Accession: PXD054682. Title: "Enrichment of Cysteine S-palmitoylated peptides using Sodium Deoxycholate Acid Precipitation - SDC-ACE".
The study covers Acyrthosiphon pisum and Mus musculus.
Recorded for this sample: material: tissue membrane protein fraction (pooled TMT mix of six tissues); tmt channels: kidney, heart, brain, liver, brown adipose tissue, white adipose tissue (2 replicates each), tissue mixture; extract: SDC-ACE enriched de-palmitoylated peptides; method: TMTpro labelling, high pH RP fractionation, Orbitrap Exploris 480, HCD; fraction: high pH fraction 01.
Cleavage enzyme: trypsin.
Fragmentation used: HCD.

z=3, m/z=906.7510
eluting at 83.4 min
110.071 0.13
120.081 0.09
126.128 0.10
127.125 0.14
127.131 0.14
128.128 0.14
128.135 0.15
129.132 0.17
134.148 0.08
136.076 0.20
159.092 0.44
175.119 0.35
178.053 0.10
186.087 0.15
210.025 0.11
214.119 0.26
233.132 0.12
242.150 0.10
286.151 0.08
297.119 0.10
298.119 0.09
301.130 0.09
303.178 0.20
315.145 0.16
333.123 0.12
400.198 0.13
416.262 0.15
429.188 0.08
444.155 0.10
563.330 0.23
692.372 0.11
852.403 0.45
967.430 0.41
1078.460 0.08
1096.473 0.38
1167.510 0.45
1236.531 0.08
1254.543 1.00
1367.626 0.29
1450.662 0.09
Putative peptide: VNWQSYLQGQM(ox)ISAEDC(cam)EFIQR (0.99)
Modifications: oxidation on M11 and carbamidomethylation on C17
Formula: C117H176N32O39S2
Monoisotopic mass: 2717.2214 Da
Mass error: +3.6 ppm
Cleavages seen: 13 of 21
Source protein: V-type proton ATPase subunit H (Atp6v1h, Q8BVE3)
Ion assignments:
120.08  imm. F
136.08  imm. Y
159.09  imm. W
175.12  y1
186.09  int QG
214.12  b2
242.15  int LQ
286.15  y2-NH3
301.13  int NW
303.18  y2
315.15  int WQ
333.12  int GQM(ox)
400.20  b3
416.26  y3
429.19  int NWQ
563.33  y4
692.37  y5
852.40  y6
967.43  y7
1078.46  y8-H2O
1096.47  y8
1167.51  y9
1236.53  y10-H2O
1254.54  y10
1367.63  y11
1450.66  y12-CH4SO